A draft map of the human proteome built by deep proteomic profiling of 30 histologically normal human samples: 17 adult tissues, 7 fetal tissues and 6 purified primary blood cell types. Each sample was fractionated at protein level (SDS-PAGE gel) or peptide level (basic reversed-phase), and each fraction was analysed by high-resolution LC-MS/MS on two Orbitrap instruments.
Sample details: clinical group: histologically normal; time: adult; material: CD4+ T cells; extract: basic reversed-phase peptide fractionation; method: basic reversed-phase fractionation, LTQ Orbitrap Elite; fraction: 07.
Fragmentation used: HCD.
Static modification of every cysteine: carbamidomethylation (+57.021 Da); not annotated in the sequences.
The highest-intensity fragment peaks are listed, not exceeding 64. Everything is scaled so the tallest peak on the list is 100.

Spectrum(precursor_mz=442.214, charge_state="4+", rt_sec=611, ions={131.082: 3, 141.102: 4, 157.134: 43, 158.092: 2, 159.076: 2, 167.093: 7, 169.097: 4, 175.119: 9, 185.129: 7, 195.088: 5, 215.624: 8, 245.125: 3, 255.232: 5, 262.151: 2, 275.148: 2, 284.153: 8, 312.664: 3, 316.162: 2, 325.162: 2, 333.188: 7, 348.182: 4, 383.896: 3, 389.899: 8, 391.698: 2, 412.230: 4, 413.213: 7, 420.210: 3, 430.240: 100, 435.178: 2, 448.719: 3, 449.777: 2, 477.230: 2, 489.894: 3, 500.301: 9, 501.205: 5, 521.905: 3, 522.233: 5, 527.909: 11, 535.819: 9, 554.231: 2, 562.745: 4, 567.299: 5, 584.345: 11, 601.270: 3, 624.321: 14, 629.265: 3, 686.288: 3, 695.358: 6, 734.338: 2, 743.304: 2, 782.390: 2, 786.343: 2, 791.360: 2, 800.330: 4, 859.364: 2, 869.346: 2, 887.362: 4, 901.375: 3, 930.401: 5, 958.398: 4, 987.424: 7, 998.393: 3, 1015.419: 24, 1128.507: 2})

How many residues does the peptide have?
A total of 18 residues.

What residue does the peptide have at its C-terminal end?
Arginine, i.e. R.

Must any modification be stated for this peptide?
No, none to report.

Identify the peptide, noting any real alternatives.
ALNDRDQGGGSAGHPASR
How sure: 0.99

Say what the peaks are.
175.119 is y1 +R, 262.151 is y2 +S, 333.188 is y3 +A, 430.240 is y4 +P, 215.624 is y4(2+), 567.299 is y5 +H, 284.153 is y5(2+), 624.321 is y6 +G, 312.664 is y6(2+), 695.358 is y7 +A, 348.182 is y7(2+), 782.390 is y8 +S, 391.698 is y8(2+), 420.210 is y9(2+) +G, 448.719 is y10(2+) +G, 477.230 is y11(2+) +G, 734.338 is y15(2+), 489.894 is y15(3+), 791.360 is y16(2+) +N, 527.909 is y16(3+), 185.129 is b2 +AL, 158.092 is y1-17, 245.125 is y2-17, 316.162 is y3-17, 412.230 is y4-18, 413.213 is y4-17, 275.148 is y5-18(2+), 157.134 is a2, 131.082 is int. SA-28, 141.102 is int. PA-28, 159.076 is int. SA, 167.093 is int. GH-28, 169.097 is int. PA, 195.088 is int. GH, 501.205 is int. NDRD

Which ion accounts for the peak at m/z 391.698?
mz=391.698; ion=y8(2+); description=the last 8 residues (SAGHPASR), charge 2+

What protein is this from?
E3 ubiquitin-protein ligase MYCBP2 (MYCBP2, O75592), residues 84 to 101.

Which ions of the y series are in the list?
y1, y2, y3, y4, y5, y6, y7, y8, y9, y10, y11, y15 and y16.

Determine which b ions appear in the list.
b2.